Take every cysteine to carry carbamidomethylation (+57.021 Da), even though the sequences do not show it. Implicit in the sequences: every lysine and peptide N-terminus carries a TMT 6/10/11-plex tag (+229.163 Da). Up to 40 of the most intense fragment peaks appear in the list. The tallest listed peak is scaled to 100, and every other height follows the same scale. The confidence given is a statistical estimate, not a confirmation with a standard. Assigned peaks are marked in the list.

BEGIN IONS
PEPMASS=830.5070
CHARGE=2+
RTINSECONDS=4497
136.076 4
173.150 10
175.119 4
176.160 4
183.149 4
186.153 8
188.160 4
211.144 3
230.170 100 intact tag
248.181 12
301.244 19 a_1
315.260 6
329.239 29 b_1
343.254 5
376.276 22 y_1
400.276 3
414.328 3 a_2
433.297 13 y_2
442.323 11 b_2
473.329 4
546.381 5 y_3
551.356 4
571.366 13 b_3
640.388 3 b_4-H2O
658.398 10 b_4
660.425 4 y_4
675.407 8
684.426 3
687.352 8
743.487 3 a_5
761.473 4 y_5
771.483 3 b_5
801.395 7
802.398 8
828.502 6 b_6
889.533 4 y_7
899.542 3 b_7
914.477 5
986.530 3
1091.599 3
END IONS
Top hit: VIESLGATNLGK (prob. 0.99)
Mods: only the fixed ones | Molecular formula: C68[13C]8H132N16[15N]2O22 | Theoretical neutral mass: 1658.9973 Da | Error: +1.3 ppm | Intensity explained: 67% | Bonds covered: 11 of 11 | Protein: Glycine N-acyltransferase-like protein Keg1 (Keg1, Q9DCY0) | Location: 113-124 | Residues whose order the peaks leave open: none

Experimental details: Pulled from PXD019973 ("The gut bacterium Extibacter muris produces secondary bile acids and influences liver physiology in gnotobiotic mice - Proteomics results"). Sample from Mus musculus. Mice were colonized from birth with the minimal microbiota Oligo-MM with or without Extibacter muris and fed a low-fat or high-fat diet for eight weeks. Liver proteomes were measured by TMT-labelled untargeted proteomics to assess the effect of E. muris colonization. enzyme=trypsin. The instrument was Q Exactive HF.